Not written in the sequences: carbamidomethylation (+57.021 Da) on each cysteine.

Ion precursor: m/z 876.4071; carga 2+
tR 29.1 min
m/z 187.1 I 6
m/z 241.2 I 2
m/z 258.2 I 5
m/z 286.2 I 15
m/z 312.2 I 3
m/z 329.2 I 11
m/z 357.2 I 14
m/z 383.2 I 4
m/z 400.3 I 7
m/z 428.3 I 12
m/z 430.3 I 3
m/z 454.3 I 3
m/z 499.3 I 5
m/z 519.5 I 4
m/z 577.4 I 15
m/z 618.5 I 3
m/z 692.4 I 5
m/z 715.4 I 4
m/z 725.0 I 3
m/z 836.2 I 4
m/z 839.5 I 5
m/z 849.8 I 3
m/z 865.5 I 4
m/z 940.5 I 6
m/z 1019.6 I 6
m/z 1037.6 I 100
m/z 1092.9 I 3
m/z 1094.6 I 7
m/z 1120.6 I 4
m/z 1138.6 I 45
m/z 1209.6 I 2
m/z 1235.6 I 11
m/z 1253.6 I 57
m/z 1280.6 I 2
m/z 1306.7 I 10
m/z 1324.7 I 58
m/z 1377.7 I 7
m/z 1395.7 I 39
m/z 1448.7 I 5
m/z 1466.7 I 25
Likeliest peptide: DAVAAADTPTFDTATER
Certainty: near certain
Modified residues: none
Elemental formula: C73H114N20O30
Explained intensity: 91%
Backbone bonds with an ion: 11 of 16
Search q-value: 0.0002
Observed mass: 1750.800 Da
Stretches of unproven order: D1-A2, T13-R17
Assignments:
187.1,b2
258.2,a3
286.2,b3
329.2,a4
357.2,b4
400.3,a5
428.3,b5
499.3,b6
519.5,y9 2+
577.4,y5
618.5,y11-H2O 2+
692.4,y6
715.4,b8
839.5,y7
940.5,y8
1019.6,y9-H2O
1037.6,y9
1120.6,y10-H2O
1138.6,y10
1235.6,y11-H2O
1253.6,y11
1306.7,y12-H2O
1324.7,y12
1377.7,y13-H2O
1395.7,y13
1466.7,y14

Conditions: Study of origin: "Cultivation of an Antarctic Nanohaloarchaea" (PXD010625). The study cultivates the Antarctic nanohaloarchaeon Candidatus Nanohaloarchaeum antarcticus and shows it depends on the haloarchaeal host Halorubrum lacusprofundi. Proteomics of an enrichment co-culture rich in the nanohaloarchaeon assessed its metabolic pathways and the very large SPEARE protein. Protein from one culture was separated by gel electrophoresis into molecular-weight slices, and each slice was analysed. Conditions of this sample: run type: fraction series; organism: Candidatus Nanohaloarchaeum antarcticus with Halorubrum lacusprofundi (enrichment co-culture); material: cells (whole cell protein extract); extract: SDS-PAGE gel slice, in-gel trypsin digest; fraction: gel slice 52-95 kDa. Enzymatic digestion was performed using trypsin. For these measurements the instrument was Orbitrap Fusion Lumos. Fragment masses are of low resolution, good to about 0.5 m/z.